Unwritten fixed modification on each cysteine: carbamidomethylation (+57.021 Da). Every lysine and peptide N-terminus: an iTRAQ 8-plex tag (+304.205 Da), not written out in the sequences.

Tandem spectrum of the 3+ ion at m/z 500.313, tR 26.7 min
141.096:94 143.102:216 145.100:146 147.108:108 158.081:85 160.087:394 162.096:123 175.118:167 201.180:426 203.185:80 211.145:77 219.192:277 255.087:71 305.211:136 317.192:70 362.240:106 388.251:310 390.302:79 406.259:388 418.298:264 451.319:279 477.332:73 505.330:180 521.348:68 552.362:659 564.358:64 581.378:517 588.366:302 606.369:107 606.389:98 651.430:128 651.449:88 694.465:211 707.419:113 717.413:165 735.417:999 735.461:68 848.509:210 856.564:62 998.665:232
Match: TVTELVTK
Match confidence: 0.99
Formula: C53[13C]14H119N15[15N]2O20; Bond coverage: 7 of 7; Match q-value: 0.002; From protein: pre-rRNA 2'-O-ribose RNA methyltransferase FTSJ3 (Ftsj3, Q9DBE9); Neutral mass: 1497.917 Da; Stretches of unproven order: none
Fragment annotation: 451.319 (y1); 552.362 (y2); 651.430 (y3); 406.259 (b1); 505.330 (b2); 606.369 (b3); 735.417 (b4); 848.509 (b5); 588.366 (b3-H2O); 717.413 (b4-H2O); 477.332 (a2); 707.419 (a4); 305.211 (cleaved tag)

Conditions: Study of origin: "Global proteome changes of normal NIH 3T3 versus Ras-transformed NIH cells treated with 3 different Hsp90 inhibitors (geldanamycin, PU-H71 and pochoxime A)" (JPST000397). The sample originates from Mus musculus. The sample: material: cultured fibroblast cells; time: 24 h treatment; medium: DMEM with 10% fetal bovine serum; mixed in run: normal NIH-3T3 and Ras-transformed NIH-3T3 cells treated with vehicle (DMSO), geldanamycin, PU-H71 or pochoxime A. The proteins underwent trypsin digestion. The experiment used TripleTOF 5600 as its mass spectrometer.